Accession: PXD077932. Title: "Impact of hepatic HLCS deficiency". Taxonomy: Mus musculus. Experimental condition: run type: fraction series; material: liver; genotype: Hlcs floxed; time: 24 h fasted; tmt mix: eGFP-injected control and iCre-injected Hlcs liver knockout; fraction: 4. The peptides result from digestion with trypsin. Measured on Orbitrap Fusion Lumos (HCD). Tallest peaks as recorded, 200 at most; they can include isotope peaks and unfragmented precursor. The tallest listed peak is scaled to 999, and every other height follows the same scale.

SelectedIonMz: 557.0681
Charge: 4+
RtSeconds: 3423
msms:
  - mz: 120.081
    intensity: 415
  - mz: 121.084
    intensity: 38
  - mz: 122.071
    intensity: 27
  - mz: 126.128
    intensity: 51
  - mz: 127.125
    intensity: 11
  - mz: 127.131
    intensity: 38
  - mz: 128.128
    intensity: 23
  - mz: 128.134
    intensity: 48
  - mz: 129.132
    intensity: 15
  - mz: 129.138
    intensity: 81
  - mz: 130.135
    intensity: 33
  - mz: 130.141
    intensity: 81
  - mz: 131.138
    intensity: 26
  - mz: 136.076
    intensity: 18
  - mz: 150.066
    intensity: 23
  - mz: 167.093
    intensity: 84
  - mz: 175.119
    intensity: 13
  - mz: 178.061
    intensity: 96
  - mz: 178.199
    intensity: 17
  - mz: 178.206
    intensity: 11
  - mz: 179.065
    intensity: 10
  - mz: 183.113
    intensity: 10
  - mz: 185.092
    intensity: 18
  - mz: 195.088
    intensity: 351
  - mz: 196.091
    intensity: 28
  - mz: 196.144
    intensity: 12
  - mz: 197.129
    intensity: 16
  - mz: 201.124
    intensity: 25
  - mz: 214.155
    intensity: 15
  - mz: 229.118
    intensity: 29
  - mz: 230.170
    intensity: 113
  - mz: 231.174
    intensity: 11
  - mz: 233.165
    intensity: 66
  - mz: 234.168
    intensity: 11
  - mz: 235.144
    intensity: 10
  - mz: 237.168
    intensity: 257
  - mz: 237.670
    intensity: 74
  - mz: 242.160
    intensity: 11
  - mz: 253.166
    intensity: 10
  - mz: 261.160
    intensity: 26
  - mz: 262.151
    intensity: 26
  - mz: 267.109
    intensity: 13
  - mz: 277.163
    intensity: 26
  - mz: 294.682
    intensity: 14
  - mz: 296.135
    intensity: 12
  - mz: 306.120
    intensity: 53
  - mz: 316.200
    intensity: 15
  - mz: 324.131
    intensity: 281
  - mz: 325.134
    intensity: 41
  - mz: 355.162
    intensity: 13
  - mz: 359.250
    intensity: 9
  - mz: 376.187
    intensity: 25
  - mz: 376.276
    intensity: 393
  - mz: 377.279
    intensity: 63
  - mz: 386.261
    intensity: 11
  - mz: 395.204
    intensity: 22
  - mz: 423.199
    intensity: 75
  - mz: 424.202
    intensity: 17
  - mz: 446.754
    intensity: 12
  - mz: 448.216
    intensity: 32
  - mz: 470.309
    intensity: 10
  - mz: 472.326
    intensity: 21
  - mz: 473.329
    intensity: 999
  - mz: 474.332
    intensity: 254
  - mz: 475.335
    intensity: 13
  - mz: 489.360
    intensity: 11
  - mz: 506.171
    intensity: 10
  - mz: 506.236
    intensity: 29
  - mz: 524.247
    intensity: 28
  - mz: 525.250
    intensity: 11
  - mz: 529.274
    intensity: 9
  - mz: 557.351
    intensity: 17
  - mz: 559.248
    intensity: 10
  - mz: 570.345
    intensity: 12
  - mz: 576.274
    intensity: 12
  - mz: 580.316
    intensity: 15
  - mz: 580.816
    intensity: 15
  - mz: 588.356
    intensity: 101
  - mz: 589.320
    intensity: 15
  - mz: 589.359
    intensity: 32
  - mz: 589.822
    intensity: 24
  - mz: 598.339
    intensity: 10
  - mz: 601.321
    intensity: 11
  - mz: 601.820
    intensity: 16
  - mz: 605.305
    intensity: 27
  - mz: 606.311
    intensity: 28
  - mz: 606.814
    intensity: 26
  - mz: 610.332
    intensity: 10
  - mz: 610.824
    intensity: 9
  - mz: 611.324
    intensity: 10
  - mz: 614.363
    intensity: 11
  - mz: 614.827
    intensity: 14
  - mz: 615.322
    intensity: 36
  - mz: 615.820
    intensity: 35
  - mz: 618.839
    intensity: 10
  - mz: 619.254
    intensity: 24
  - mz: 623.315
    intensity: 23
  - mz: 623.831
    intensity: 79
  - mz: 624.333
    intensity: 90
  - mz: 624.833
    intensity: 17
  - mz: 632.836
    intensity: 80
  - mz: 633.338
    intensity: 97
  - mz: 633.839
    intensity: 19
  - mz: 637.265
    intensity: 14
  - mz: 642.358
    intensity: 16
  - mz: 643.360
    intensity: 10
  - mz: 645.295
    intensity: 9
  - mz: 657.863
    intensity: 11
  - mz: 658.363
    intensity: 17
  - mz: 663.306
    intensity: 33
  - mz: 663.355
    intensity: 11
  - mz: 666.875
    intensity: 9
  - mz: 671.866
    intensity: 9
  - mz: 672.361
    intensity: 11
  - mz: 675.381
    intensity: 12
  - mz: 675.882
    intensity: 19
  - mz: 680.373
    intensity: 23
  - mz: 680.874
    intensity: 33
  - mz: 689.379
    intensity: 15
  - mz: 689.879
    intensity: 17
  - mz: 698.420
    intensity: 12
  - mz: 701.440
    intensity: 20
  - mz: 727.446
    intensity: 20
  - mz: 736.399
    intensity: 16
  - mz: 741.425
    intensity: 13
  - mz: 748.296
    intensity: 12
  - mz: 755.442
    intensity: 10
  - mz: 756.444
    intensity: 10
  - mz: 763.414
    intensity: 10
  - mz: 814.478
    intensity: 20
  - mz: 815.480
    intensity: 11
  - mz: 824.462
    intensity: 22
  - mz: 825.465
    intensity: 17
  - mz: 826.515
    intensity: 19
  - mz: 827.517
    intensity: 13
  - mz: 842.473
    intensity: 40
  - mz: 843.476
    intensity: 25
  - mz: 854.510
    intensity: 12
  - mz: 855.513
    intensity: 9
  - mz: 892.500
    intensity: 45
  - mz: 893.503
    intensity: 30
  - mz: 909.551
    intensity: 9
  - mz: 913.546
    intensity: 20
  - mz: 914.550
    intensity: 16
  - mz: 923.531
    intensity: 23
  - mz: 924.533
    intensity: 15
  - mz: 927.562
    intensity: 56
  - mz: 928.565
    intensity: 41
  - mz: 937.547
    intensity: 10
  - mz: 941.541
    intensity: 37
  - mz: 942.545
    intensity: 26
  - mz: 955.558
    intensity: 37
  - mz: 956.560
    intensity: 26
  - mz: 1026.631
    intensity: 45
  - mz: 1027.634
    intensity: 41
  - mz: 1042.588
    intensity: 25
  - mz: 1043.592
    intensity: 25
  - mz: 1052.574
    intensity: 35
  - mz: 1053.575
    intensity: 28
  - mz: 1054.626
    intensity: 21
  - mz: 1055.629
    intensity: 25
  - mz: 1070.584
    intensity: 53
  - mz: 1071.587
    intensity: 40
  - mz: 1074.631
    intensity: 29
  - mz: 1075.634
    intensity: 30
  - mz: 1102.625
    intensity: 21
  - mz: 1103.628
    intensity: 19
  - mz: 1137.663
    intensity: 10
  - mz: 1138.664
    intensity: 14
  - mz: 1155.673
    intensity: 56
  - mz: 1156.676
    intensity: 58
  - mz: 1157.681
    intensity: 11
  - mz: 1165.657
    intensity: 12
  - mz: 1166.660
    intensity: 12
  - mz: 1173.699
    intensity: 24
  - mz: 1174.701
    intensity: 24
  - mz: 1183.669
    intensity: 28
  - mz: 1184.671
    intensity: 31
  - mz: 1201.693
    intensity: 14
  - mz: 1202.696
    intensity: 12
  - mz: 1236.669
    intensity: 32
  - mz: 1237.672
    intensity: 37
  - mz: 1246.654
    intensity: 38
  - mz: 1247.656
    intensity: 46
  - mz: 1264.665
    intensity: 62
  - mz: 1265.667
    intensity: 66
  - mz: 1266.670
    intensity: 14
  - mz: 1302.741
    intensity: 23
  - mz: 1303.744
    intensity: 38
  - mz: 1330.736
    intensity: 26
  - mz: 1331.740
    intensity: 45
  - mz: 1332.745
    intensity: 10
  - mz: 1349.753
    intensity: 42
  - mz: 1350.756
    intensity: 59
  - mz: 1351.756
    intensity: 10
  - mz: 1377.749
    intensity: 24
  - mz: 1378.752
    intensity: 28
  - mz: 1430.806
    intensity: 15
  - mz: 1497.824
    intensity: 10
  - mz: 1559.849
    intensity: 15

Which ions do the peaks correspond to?
376.276 is y1 +K[TMT6plex], 473.329 is y2 +P, 237.168 is y2++, 588.356 is y3 +D, 294.682 is y3++, 701.440 is y4 +L, 195.088 is b2 +GH, 324.131 is b3 +E, 423.199 is b4 +V, 524.247 is b5 +T, 623.315 is b6 +V, 736.399 is b7 +L, 892.500 is b8 +R, 446.754 is b8++, 589.320 is b11++ +PST, 1264.665 is b12 +S, 632.836 is b12++, 1377.749 is b13 +I, 689.379 is b13++, 359.250 is y1-NH3, 570.345 is y3-H2O, 306.120 is b3-H2O, 506.236 is b5-H2O, 605.305 is b6-H2O, 580.316 is b11-H2O++, 1246.654 is b12-H2O, 623.831 is b12-H2O++, 680.373 is b13-H2O++, 167.093 is a2, 296.135 is a3, 395.204 is a4, 1236.669 is a12, 1349.753 is a13, 183.113 is internal VT-H2O, 185.092 is internal PS, 201.124 is internal VT, 229.118 is internal EV, 233.165 is internal IF-CO, 261.160 is internal IF, 267.109 is internal HE, 376.187 is internal FLD, 470.309 is internal TVLR, 120.081 is immonium F, 230.170 is intact tag, 126.128 is tag reporter, 127.125 is tag reporter, 127.131 is tag reporter, 128.128 is tag reporter, 128.134 is tag reporter, 129.132 is tag reporter, 129.138 is tag reporter, 130.135 is tag reporter, 130.141 is tag reporter, 131.138 is tag reporter, 121.084 is immonium F iso1, 196.091 is b2 iso1, 231.174 is intact tag iso1, 234.168 is internal IF-CO iso1, 237.670 is y2++ iso1, 325.134 is b3 iso1, 377.279 is y1 iso1, 424.202 is b4 iso1, 474.332 is y2 iso1, 475.335 is y2 iso2, 525.250 is b5 iso1, 580.816 is b11-H2O++ iso1, 589.359 is y3 iso1, 624.333 is b12-H2O++ iso1, 624.833 is b12-H2O++ iso2, 633.338 is b12++ iso1, 633.839 is b12++ iso2, 680.874 is b13-H2O++ iso1, 689.879 is b13++ iso1, 893.503 is b8 iso1, 1237.672 is a12 iso1, 1247.656 is b12-H2O iso1, 1265.667 is b12 iso1, 1266.670 is b12 iso2, 1350.756 is a13 iso1, 1351.756 is a13 iso2, 1378.752 is b13 iso1

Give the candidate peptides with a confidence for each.
GHEVTVLRPSTSIFLDPK[TMT6plex]
P(correct): 0.99